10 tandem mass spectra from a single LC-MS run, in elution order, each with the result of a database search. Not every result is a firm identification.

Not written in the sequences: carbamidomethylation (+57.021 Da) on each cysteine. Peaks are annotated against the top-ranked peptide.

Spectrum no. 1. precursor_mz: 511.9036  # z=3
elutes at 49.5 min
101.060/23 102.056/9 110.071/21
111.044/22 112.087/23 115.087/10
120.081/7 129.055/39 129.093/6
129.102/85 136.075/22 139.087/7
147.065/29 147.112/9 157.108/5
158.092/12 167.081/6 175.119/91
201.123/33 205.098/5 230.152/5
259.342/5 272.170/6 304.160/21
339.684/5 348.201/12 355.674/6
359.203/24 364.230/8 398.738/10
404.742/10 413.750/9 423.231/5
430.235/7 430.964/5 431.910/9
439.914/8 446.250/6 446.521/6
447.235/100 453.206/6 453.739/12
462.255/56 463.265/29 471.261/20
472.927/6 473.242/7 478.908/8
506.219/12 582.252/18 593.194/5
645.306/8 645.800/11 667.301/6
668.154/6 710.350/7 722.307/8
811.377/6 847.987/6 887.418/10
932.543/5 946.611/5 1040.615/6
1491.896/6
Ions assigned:
  175.119 y1+
  112.087 immonium R-NH3
  136.075 immonium Y
  582.252 y4+
  158.092 y1-NH3+
  506.219 p-NH3+++
  453.739 y7-H3PO4++
  102.056 immonium E
  473.242 b4+
  710.350 y5+
  355.674 y5++
  453.206 y3+
  157.108 y1-H2O+
Sequence: KQSEGLT[Phospho]KEYDR
Match confidence: probable
Alternatives: KQS[Phospho]EGLTKEYDR - outside chance
These differ only in where the modification sits.
Formula: C61H101N18O26P
Calculated mass: 1532.6872 Da
Matched intensity: 23%
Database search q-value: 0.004
Neutral mass: 1532.689 Da
Order taken from the database: K1-E4, G5-T7, Y10-D11

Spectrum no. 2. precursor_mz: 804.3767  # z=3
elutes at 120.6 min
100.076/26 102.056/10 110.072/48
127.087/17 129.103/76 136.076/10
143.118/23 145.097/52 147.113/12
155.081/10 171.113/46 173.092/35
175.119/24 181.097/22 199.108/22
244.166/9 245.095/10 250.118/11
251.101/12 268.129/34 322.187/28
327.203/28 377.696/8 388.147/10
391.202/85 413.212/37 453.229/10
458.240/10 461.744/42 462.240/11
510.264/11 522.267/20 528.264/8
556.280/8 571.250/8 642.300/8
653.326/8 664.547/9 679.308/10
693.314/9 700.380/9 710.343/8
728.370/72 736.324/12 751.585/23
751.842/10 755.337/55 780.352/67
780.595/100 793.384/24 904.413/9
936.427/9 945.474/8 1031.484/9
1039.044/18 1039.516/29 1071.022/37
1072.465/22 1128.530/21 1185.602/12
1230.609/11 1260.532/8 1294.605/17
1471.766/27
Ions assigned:
  391.202 y3+
  129.103 y1-H2O+
  728.370 b7+
  145.097 a2+
  110.072 immonium H
  461.744 b9++
  1071.022 y20-H3PO4++
  413.212 b8++
  173.092 b2+
  327.203 y3-CH4SO+
  793.384 y15-H3PO4++
  1128.530 y10+
  1294.605 y12-H3PO4+
  1185.602 b12-H3PO4+
  736.324 y13-H2O++
  147.113 y1+
  510.264 b10++
  155.081 b2-H2O+
  388.147 TGND internal
  453.229 b9-NH3++
  1031.484 y9+
  528.264 y4+
  642.300 b12++
Sequence: ATGNDLRPPPPS[Phospho]PSSDLTHPM[Oxidation]K
Match confidence: probable
Formula: C99H160N29O37PS
Calculated mass: 2410.0988 Da
Matched intensity: 45%
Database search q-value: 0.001
Neutral mass: 2410.108 Da
Order taken from the database: A1-T2, G3-R7, P11-S12, S14-T18, P20-M21

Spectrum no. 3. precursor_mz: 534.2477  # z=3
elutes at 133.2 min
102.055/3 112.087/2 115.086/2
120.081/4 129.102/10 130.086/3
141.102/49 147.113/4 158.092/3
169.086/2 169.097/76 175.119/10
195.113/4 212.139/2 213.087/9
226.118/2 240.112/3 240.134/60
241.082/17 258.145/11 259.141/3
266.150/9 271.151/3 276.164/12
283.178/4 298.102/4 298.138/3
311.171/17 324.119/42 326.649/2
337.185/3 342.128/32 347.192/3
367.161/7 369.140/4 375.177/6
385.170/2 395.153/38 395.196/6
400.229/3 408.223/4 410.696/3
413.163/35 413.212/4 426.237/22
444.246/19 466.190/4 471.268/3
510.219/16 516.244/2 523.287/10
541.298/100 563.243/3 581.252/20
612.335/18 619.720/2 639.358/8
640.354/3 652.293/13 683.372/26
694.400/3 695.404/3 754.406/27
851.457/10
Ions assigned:
  541.298 y5+
  169.097 AP internal
  240.134 APA internal
  141.102 AP-CO internal
  413.163 b4-H3PO4+
  342.128 b3-H3PO4+
  754.406 y8+
  683.372 y7+
  426.237 y9++
  581.252 b6-H3PO4+
  444.246 y4+
  612.335 y6+
  241.082 b2-H3PO4+
  311.171 APAA internal
  510.219 b5-H3PO4+
  652.293 b7-H3PO4+
  258.145 y2-H2O+
  523.287 y5-H2O+
  129.102 y1-H2O+
  851.457 y9+
  266.150 APP internal
  147.113 y1+
  195.113 PP internal
  408.223 PAAPA internal
  271.151 y5++
  130.086 y1-NH3+
  102.055 immonium E
  347.192 y3+
  337.185 PAAP internal
  298.138 PAE internal
Sequence: [Acetyl]-S[Phospho]ETAPAAPAAAPPAEK
Match confidence: uncertain
Alternatives: [Acetyl]-SET[Phospho]APAAPAAAPPAEK - uncertain
These differ only in where the modification sits.
Neutral mass: 1599.721 Da

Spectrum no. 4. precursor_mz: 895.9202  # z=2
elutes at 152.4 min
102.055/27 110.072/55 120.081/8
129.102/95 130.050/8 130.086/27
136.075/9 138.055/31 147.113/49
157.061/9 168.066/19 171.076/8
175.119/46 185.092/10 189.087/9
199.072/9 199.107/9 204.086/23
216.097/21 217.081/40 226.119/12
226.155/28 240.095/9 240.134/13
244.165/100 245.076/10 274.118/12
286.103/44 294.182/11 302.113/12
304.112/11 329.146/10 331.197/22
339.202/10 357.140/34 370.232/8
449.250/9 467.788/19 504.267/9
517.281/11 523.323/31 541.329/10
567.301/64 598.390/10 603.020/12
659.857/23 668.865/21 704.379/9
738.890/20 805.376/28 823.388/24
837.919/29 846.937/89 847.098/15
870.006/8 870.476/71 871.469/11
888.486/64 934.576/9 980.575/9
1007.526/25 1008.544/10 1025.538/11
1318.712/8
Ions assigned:
  244.165 y2+
  129.102 y1-H2O+
  846.937 p-H3PO4++
  870.476 y8-H3PO4+
  110.072 immonium H
  147.113 y1+
  286.103 b3-H2O+
  217.081 b2+
  357.140 b4-H2O+
  523.323 y5-H2O+
  226.155 y2-H2O+
  805.376 b8-H2O+
  130.086 y1-NH3+
  102.055 immonium E
  1007.526 y9-H3PO4+
  823.388 b8+
  659.857 y12-H3PO4++
  331.197 y3+
  738.890 y14-H3PO4++
  304.112 b3+
  541.329 y5+
  185.092 SP internal
  449.250 PTLH internal
  199.072 b2-H2O+
  199.107 PT internal
  189.087 a2+
  504.267 y9-H3PO4++
  136.075 immonium Y
  1318.712 y12-H3PO4+
Sequence: SESAPTLHPYS[Phospho]PLSPK
Match confidence: uncertain
Alternatives: SESAPT[Phospho]LHPYSPLSPK - outside chance; SES[Phospho]APTLHPYSPLSPK - outside chance
These differ only in where the modification sits.
Neutral mass: 1789.826 Da

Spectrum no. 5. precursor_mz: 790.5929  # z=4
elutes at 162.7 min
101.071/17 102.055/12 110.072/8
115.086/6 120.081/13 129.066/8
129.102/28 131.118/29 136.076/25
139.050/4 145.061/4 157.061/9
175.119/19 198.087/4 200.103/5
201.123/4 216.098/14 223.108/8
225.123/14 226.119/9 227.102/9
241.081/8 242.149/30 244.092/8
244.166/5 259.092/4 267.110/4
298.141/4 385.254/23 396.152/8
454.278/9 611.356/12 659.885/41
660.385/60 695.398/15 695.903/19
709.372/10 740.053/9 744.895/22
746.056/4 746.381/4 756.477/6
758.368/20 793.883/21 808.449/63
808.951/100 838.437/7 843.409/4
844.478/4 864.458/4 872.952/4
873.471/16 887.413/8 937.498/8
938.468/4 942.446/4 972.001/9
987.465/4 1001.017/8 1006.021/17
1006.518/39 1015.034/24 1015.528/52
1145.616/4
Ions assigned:
  136.076 immonium Y
  385.254 y3+
  744.895 y14-H3PO4++
  793.883 y14++
  758.368 y13++
  175.119 y1+
  101.071 immonium Q
  120.081 immonium F
  709.372 y13-H3PO4++
  454.278 y4-H3PO4+
  223.108 a2+
  942.446 y7+
  1145.616 y10-H3PO4+
  987.465 y19++
  843.409 y15++
  938.468 y19-H3PO4++
  844.478 y7-H3PO4+
Sequence: YSQGDDDGSSSSGGSSVAGSQSTLFKDS[Phospho]PLR
Match confidence: probable
Formula: C125H196N37O57P
Calculated mass: 3158.3313 Da
Matched intensity: 22%
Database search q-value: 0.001
Neutral mass: 3158.342 Da
Order taken from the database: Y1-S12, G13-S16, G19-L24, F25-S28, P29-L30

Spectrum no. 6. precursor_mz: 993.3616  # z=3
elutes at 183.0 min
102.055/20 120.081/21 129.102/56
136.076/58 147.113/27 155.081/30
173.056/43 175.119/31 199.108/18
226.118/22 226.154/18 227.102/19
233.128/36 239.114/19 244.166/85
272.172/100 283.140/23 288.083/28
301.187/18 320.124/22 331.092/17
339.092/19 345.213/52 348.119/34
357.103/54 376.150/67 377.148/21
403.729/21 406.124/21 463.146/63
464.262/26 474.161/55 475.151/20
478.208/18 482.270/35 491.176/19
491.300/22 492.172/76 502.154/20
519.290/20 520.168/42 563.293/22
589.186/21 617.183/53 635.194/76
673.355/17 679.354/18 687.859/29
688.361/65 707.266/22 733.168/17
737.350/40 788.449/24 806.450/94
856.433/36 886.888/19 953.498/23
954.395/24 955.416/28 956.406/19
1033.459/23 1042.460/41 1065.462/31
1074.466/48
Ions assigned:
  806.450 y7+
  244.166 y2+
  635.194 b6-H3PO4+
  376.150 YDP internal
  136.076 immonium Y
  129.102 y1-H2O+
  357.103 b4-H3PO4+
  345.213 y3+
  1074.466 y18-H3PO4++
  173.056 b2+
  520.168 b5-H3PO4+
  233.128 y4-NH3++
  482.270 y4+
  288.083 b3+
  147.113 y1+
  464.262 y4-H2O+
  563.293 PQVHT internal
  403.729 y7++
  120.081 immonium F
  406.124 EEM[Oxidation] internal
  102.055 immonium E
  491.176 DPYD internal
  886.888 y15-H3PO4++
  226.154 y2-H2O+
  733.168 b6+
Sequence: DGDS[Phospho]YDPYDFS[Phospho]DTEEEM[Oxidation]PQVHTPK
Match confidence: favoured
Alternatives: DGDS[Phospho]YDPYDFSDT[Phospho]EEEM[Oxidation]PQVHTPK - outside chance
These differ only in where the modification sits.
Neutral mass: 2977.063 Da

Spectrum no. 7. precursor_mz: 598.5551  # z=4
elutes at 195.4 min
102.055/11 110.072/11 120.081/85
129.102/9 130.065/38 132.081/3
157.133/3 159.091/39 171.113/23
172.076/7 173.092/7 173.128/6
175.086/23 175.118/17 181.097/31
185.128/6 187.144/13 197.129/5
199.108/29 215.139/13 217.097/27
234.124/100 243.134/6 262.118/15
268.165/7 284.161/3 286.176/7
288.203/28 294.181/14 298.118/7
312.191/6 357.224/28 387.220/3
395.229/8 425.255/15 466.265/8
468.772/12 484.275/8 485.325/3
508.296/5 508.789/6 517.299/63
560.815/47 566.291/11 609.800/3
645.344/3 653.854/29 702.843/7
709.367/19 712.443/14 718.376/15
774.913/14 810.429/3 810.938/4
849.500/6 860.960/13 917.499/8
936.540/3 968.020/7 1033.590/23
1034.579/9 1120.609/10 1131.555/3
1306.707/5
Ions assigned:
  234.124 a2+
  120.081 immonium F
  517.299 y9-H3PO4++
  560.815 y10-H3PO4++
  159.091 immonium W
  181.097 PT-H2O internal
  653.854 y11-H3PO4++
  199.108 PT internal
  288.203 y2+
  357.224 y3-H3PO4+
  1033.590 y9-H3PO4+
  171.113 PT-CO internal
  175.118 y1+
  718.376 y12-H3PO4++
  262.118 b2+
  425.255 y7-H3PO4++
  294.181 PTI-H2O internal
  712.443 y6-H3PO4+
  774.913 y13-H3PO4++
  215.139 TI internal
  860.960 y15-H3PO4++
  187.144 TI-CO internal
  468.772 y8-H3PO4++
  102.055 immonium E
  566.291 y9++
  110.072 immonium H
  1120.609 y10-H3PO4+
  484.275 PTITA internal
  917.499 y16-H3PO4++
  268.165 ITA-H2O internal
  173.092 TA internal
  286.176 ITA internal
  702.843 y11++
  968.020 y17-H3PO4++
  312.191 PTI internal
  243.134 LE internal
  849.500 y7-H3PO4+
  185.128 AL internal
  197.129 TI-H2O internal
  1306.707 y11-H3PO4+
  810.429 y6+
  485.325 y4-H3PO4+
  936.540 y8-H3PO4+
  387.220 TITA internal
  1131.555 y9+
  157.133 AL-CO internal
  609.800 y10++
Sequence: NFPTITALEWSPSHNLKS[Phospho]LR
Match confidence: secure
Formula: C105H164N29O33P
Calculated mass: 2390.1784 Da
Matched intensity: 82%
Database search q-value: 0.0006
Neutral mass: 2390.191 Da
Order taken from the database: N1-F2, P3-E9, P12-H14, N15-S18

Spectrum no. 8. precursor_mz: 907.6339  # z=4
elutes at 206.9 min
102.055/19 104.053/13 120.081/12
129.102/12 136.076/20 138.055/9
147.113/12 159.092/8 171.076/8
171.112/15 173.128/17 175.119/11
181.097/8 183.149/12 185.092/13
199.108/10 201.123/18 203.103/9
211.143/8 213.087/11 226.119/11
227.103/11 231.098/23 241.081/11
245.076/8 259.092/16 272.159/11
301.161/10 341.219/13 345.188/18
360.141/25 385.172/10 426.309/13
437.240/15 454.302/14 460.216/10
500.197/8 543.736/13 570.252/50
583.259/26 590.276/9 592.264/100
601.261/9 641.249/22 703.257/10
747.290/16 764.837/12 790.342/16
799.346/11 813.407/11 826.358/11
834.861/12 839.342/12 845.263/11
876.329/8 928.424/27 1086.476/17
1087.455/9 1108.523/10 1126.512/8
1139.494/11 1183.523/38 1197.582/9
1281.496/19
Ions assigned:
  592.264 y11-H3PO4++
  1183.523 y11-H3PO4+
  928.424 b9+
  360.141 TEE internal
  231.098 TE internal
  641.249 y11++
  1281.496 y11+
  102.055 immonium E
  201.123 VT internal
  345.188 y3-H3PO4+
  173.128 VT-CO internal
  1086.476 y10-H3PO4+
  747.290 y7-H3PO4+
  259.092 EE internal
  171.112 b2+
  437.240 PPLE internal
  454.302 b5+
  426.309 a5+
  104.053 immonium M
  341.219 b4+
  185.092 DP-CO internal
  543.736 y10-H3PO4++
  183.149 PL-CO internal
  272.159 AVT internal
  213.087 DP internal
  813.407 b8+
  175.119 y1+
  241.081 EE-H2O internal
  845.263 y7+
  460.216 y4-H3PO4+
  199.108 PT internal
  1108.523 b11-H2O+
  385.172 DPTA internal
  203.103 TE-CO internal
  1197.582 b12+
  211.143 PL internal
  245.076 DE internal
  876.329 y8-H3PO4+
  1126.512 b11+
  500.197 PTADD internal
  181.097 PT-H2O internal
Sequence: LGLGIDEDDPTADDTSAAVTEEMPPLEGDDDTS[Phospho]R
Match confidence: uncertain
Alternatives: LGLGIDEDDPTADDTSAAVTEEMPPLEGDDDT[Phospho]SR - outside chance
These differ only in where the modification sits.
Neutral mass: 3626.506 Da

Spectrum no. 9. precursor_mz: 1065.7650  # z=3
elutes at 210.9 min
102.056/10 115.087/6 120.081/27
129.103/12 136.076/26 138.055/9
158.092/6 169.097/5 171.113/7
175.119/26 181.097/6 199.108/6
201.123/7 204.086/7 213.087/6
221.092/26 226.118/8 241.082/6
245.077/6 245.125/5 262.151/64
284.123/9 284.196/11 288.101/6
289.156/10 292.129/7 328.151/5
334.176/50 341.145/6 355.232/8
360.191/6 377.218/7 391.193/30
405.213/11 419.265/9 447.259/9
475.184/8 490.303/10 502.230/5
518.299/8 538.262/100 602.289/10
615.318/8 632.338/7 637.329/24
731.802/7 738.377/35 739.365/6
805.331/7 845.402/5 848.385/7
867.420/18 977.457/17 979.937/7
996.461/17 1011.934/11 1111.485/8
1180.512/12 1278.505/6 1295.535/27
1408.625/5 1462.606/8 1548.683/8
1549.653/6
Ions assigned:
  538.262 y4+
  262.151 y2+
  334.176 b3+
  738.377 y6+
  391.193 y3+
  1295.535 y11-H3PO4+
  120.081 immonium F
  175.119 y1+
  136.076 immonium Y
  221.092 b2+
  637.329 y5+
  867.420 y7+
  977.457 b9+
  996.461 y8+
  1180.512 y10-H3PO4+
  284.196 GLL internal
  490.303 a5+
  102.056 immonium E
  419.265 a4+
  447.259 b4+
  615.318 b6-NH3+
  1111.485 y9+
  355.232 GLLA internal
  475.184 PTEM[Oxidation] internal
  518.299 b5+
  632.338 b6+
  171.113 GL internal
  201.123 TV internal
  181.097 PT-H2O internal
  245.077 ED internal
  213.087 DP internal
  158.092 y1-NH3+
  199.108 PT internal
  845.402 b8-NH3+
  1408.625 y12-H3PO4+
  245.125 y2-NH3+
  328.151 PTE internal
Sequence: YGLLANTEDPTEM[Oxidation]AS[Phospho]LDS[Phospho]DEETVFESR
Match confidence: favoured
Alternatives: YGLLANTEDPT[Phospho]EM[Oxidation]ASLDS[Phospho]DEETVFESR - outside chance
These differ only in where the modification sits.
Neutral mass: 3194.273 Da

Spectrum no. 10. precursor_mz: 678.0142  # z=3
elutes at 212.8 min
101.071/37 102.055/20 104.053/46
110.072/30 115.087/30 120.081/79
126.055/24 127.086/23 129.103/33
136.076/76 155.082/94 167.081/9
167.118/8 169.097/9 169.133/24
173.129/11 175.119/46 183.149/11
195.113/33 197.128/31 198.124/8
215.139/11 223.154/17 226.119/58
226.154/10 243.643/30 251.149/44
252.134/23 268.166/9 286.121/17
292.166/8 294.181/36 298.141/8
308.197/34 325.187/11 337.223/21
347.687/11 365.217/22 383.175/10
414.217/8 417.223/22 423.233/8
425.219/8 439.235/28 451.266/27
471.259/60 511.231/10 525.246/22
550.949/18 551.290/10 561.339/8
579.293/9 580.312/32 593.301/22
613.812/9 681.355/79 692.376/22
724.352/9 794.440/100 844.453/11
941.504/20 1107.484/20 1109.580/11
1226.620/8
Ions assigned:
  794.440 y6+
  681.355 y5+
  136.076 immonium Y
  175.119 y1+
  251.149 b2+
  580.312 y4+
  110.072 immonium H
  451.266 y3+
  417.223 b4-H3PO4+
  1107.484 b10-H2O+
  102.055 immonium E
  223.154 a2+
  1109.580 y9+
Sequence: HLPS[Phospho]PPTLDSIITEYLR
Match confidence: favoured
Alternatives: HLPSPPT[Phospho]LDSIITEYLR - outside chance
These differ only in where the modification sits.
Neutral mass: 2031.021 Da

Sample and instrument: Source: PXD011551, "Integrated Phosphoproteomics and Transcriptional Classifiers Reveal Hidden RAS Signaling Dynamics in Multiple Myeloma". Species: Homo sapiens. Conditions of this sample: health: multiple myeloma; strain: AMO-1; extract: phosphopeptide enrichment (Fe3+-IMAC). The enzyme used for digestion was trypsin. The spectra come from Q Exactive Plus, and fragmentation was by HCD.